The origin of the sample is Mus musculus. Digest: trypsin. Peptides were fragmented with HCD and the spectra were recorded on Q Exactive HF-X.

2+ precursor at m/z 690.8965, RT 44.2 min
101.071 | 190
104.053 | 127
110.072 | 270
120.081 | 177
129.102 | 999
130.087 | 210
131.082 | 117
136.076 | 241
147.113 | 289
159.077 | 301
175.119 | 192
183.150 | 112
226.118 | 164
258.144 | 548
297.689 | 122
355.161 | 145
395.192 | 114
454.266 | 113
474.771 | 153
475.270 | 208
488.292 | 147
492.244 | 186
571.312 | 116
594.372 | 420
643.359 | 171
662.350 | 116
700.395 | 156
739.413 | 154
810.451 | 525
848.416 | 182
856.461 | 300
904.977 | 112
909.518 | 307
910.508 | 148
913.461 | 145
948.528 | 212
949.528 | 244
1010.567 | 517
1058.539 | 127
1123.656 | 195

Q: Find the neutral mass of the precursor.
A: Mass (neutral) 1379.778 Da, computed as (m/z − 1.00728) × 2.

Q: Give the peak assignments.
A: 147.113 [y1 +K]; 739.413 [y6]; 810.451 [y7 +A]; 909.518 [y8 +V]; 1010.567 [y9 +T]; 1123.656 [y10 +L]; 159.077 [b2 +TG]; 258.144 [b3 +V]; 129.102 [y1-H2O]; 130.087 [y1-NH3]; 454.266 [b5-H2O]; 131.082 [a2]; 136.076 [imm(Y)]

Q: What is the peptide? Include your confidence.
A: TGVLTVASYRVSK
Est. probability: 99%